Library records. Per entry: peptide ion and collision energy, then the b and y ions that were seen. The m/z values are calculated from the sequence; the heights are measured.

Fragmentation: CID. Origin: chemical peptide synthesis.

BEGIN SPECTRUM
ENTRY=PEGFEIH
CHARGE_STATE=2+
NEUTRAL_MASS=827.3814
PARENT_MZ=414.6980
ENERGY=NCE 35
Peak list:
156.0768/37 = y1
227.1026/41 = b2
269.1608/42 = y2
284.1241/7 = b3
398.2034/13 = y3
431.1925/4 = b4
545.2719/4 = y4
560.2351/30 = b5
602.2933/100 = y5
673.3192/23 = b6
731.3359/26 = y6
END SPECTRUM

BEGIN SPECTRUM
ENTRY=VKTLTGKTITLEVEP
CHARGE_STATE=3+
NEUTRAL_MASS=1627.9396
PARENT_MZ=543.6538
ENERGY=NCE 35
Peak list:
515.2950/1 = y9^2+
643.3900/3 = b12^2+
692.9241/9 = b13^2+
757.4454/100 = b14^2+
END SPECTRUM

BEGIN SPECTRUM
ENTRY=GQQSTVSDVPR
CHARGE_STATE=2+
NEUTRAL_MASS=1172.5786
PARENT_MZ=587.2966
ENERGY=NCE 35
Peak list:
175.1190/7 = y1
186.0873/10 = b2
272.1717/89 = y2
314.1459/15 = b3
371.2401/33 = y3
387.2112/3 = y7^2+
401.1779/10 = b4
430.7273/1 = y8^2+
486.2671/58 = y4
494.7565/67 = y9^2+
502.2256/19 = b5
558.7858/4 = y10^2+
573.2991/100 = y5
601.2940/26 = b6
672.3675/65 = y6
688.3260/8 = b7
773.4152/31 = y7
803.3530/17 = b8
860.4472/62 = y8
902.4214/74 = b9
988.5058/43 = y9
999.4742/5 = b10
END SPECTRUM

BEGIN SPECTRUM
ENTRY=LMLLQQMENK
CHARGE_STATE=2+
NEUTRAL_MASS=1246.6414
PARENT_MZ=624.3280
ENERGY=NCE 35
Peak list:
245.1318/39 = b2
261.1557/15 = y2
358.2159/47 = b3
389.1816/4 = y6^2+
390.1983/18 = y3
445.7237/2 = y7^2+
471.3000/22 = b4
502.2657/27 = y8^2+
521.2388/31 = y4
567.7859/14 = y9^2+
599.3585/23 = b5
649.2974/40 = y5
727.4171/18 = b6
777.3560/85 = y6
858.4576/21 = b7
890.4400/66 = y7
987.5002/22 = b8
1003.5241/100 = y8
1101.5431/9 = b9
1134.5646/3 = y9
END SPECTRUM

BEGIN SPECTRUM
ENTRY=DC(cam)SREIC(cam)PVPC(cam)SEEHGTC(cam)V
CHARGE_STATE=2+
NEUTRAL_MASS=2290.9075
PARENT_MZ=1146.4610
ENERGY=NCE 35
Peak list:
519.1980/2 = b4
573.2449/7 = y5
648.2406/6 = b5
702.2875/3 = y6
761.3246/12 = b6
831.3301/4 = y7
918.3622/6 = y8
921.3553/14 = b7
928.8716/9 = b15^2+
957.3824/6 = b16^2+
965.4162/2 = y16^2+
1007.9062/10 = b17^2+
1008.9323/4 = y17^2+
1018.4081/2 = b8
1078.3928/5 = y9
1087.9215/14 = b18^2+
1088.9475/61 = y18^2+
1117.4764/100 = b9
1175.4456/83 = y10
1274.5140/1 = y11
1371.5668/19 = y12
1374.5599/5 = b11
1461.5919/2 = b12
1531.5974/11 = y13
1590.6345/9 = b13
1644.6815/2 = y14
1719.6771/12 = b14
1773.7241/1 = y15
1856.7361/3 = b15
END SPECTRUM

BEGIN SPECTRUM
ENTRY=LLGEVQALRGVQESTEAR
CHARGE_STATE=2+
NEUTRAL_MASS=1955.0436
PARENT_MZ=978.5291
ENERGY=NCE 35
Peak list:
375.1987/2 = y3
413.2395/3 = b4
476.2463/3 = y4
512.3079/3 = b5
519.3087/2 = b10^2+
563.2784/40 = y5
566.7889/2 = y10^2+
568.8430/2 = b11^2+
623.3309/3 = y11^2+
640.3665/3 = b6
658.8495/5 = y12^2+
692.3210/10 = y6
697.3936/2 = b13^2+
711.4036/6 = b7
722.8788/4 = y13^2+
772.4130/100 = y14^2+
820.3795/16 = y7
824.4876/4 = b8
836.9343/4 = y15^2+
855.9547/2 = b16^2+
865.4450/13 = y16^2+
891.4733/2 = b17^2+
919.4479/8 = y8
921.9871/10 = y17^2+
980.5887/2 = b9
1037.6102/5 = b10
1132.5706/2 = y10
1136.6786/15 = b11
1245.6545/1 = y11
1264.7372/16 = b12
1316.6917/1 = y12
1393.7798/53 = b13
1480.8118/6 = b14
1581.8595/5 = b15
1710.9021/61 = b16
1781.9392/15 = b17
END SPECTRUM

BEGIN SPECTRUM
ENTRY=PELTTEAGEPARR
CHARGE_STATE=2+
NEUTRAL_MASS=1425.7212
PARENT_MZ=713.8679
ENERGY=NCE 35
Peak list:
227.1026/16 = b2
331.2201/3 = y2
340.1867/21 = b3
343.1906/12 = y6^2+
378.7092/8 = y7^2+
402.2572/2 = y3
441.2344/7 = b4
443.2305/4 = y8^2+
493.7543/10 = y9^2+
499.3099/86 = y4
542.2820/8 = b5
544.2782/9 = y10^2+
600.8202/100 = y11^2+
626.8120/10 = b12^2+
628.3525/13 = y5
665.3415/30 = y12^2+
671.3246/26 = b6
685.3740/24 = y6
742.3618/7 = b7
756.4111/36 = y7
799.3832/5 = b8
885.4537/7 = y8
928.4258/27 = b9
986.5014/3 = y9
1087.5491/4 = y10
1200.6332/2 = y11
1252.6168/30 = b12
END SPECTRUM

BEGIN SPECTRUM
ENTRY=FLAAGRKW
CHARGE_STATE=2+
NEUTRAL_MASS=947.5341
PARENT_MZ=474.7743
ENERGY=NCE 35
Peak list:
205.0972/11 = y1
261.1598/31 = b2
309.1795/4 = y5^2+
332.1969/13 = b3
333.1921/4 = y2
344.6981/69 = y6^2+
372.7294/2 = b7^2+
401.2401/22 = y7^2+
403.2340/3 = b4
460.2554/2 = b5
546.3147/21 = y4
616.3566/2 = b6
617.3518/30 = y5
688.3889/100 = y6
744.4515/11 = b7
801.4730/2 = y7
END SPECTRUM

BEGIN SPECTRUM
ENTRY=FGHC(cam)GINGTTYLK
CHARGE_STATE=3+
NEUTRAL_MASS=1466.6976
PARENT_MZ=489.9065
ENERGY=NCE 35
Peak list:
147.1128/13 = y1
260.1969/20 = y2
262.6576/7 = y4^2+
313.1814/3 = y5^2+
336.6497/33 = b6^2+
342.1561/10 = b3
393.6712/27 = b7^2+
398.7136/33 = y7^2+
422.1819/10 = b8^2+
423.2602/17 = y3
455.2556/27 = y8^2+
472.7058/100 = b9^2+
483.7664/33 = y9^2+
502.1867/7 = b4
524.3079/47 = y4
559.2082/10 = b5
563.7817/17 = y10^2+
604.7613/27 = b11^2+
625.3555/23 = y5
632.3112/7 = y11^2+
660.8219/20 = y12^2+
661.3033/13 = b12^2+
672.2922/60 = b6
682.3770/77 = y6
786.3351/7 = b7
796.4199/67 = y7
END SPECTRUM